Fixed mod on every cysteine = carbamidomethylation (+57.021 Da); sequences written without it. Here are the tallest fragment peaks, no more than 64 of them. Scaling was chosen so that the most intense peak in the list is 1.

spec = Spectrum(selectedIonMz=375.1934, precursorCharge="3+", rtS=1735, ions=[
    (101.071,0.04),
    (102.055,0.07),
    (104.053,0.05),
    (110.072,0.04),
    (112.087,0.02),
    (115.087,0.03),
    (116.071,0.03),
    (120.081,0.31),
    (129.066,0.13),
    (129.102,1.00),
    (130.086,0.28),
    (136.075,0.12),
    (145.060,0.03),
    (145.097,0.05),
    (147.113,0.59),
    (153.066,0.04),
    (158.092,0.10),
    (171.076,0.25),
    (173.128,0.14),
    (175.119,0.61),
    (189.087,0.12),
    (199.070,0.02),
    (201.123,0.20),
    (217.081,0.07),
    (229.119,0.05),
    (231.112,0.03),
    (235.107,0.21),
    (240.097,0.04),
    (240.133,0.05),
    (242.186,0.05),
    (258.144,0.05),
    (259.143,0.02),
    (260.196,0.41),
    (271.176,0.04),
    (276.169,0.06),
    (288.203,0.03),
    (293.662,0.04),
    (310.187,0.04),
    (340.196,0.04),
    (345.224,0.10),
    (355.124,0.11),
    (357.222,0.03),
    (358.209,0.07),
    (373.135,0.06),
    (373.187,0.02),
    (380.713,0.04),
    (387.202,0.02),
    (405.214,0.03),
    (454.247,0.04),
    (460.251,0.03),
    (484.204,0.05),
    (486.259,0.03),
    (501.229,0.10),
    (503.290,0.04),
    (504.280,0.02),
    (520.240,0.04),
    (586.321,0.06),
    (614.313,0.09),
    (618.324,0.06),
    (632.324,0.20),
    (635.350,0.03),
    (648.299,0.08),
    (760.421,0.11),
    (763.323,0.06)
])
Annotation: 147.11 [y1 +K], 260.20 [y2 +I], 632.32 [y5 +EQD], 760.42 [y6 +K], 380.71 [y6++], 454.25 [y7++ +F], 217.08 [b2 +TD], 129.10 [y1-H2O], 130.09 [y1-NH3], 242.19 [y2-H2O], 486.26 [y4-NH3], 614.31 [y5-H2O], 199.07 [b2-H2O], 189.09 [a2], 355.12 [internal-EQD-H2O], 373.14 [internal-EQD], 387.20 [internal-FKE-H2O], 405.21 [internal-FKE], 501.23 [internal-KEQD], 520.24 [internal-DFKE], 101.07 [imm Q], 102.06 [imm E], 120.08 [imm F]
Matches:
#1 TDFKEQDIK (secure)
Elemental formula: C49H78N12O18
Theoretical neutral mass: 1122.5557 Da
Precursor mass error: +2.4 ppm
Cleavages seen: 5 of 8
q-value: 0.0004
Protein: E3 ubiquitin-protein ligase listerin (LTN1, O94822)
Position in protein: 984-992
Species: Homo sapiens
Neutral mass: 1122.558 Da
Residues the ladder does not order: T1-D2, E5-D7

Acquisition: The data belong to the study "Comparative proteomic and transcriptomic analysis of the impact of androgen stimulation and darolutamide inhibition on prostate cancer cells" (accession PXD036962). Origin (species): Homo sapiens. Conditions of this sample: strain: VCaP; material: prostate cancer cell line. The digestion used trypsin. The peptide ions were fragmented by HCD; the mass spectrometer was Q Exactive Plus.